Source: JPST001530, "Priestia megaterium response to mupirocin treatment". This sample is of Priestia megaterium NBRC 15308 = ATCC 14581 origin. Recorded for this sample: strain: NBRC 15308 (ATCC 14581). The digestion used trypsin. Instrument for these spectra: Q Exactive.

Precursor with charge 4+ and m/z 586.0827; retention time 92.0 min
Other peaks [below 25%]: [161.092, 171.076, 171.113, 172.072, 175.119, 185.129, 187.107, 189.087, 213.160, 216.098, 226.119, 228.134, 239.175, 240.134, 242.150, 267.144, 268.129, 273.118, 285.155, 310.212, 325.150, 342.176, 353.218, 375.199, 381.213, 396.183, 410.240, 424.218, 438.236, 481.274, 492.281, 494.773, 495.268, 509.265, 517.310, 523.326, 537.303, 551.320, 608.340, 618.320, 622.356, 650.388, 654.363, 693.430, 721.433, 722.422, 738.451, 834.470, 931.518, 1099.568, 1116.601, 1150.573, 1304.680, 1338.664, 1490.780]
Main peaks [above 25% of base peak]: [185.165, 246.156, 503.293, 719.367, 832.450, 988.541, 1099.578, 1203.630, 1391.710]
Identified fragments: 175.119 y1 +R; 246.156 y2 +A; 375.199 y3 +E; 503.293 y4 +K; 618.320 y5 +D; 719.367 y6 +T; 832.450 y7 +L; 931.518 y8 +V; 988.541 y9 +G; 494.773 y9 2+; 1116.601 y10 +Q; 1203.630 y11 +S; 1304.680 y12 +T; 1391.710 y13 +S; 1490.780 y14 +V; 213.160 b2 +VL; 738.451 b8; 1099.578 y10-NH3; 537.303 b6-NH3; 650.388 b7-NH3; 185.165 a2; 161.092 internal ST-CO; 171.076 internal ST-H2O; 171.113 internal GL; 172.072 internal NG; 185.129 internal IA; 187.107 internal VS; 189.087 internal ST; 216.098 internal SQ; 228.134 internal LN; 242.150 internal GIA; 273.118 internal SQG; 285.155 internal LNG; 342.176 internal NGLG
Shortlist:
#1 VLNGLGIAIVSTSQGVLTDKEAR	more likely than not
#2 VLNGLGIALVSTSQGVITDKEAR	less likely
Observed mass: 2340.302 Da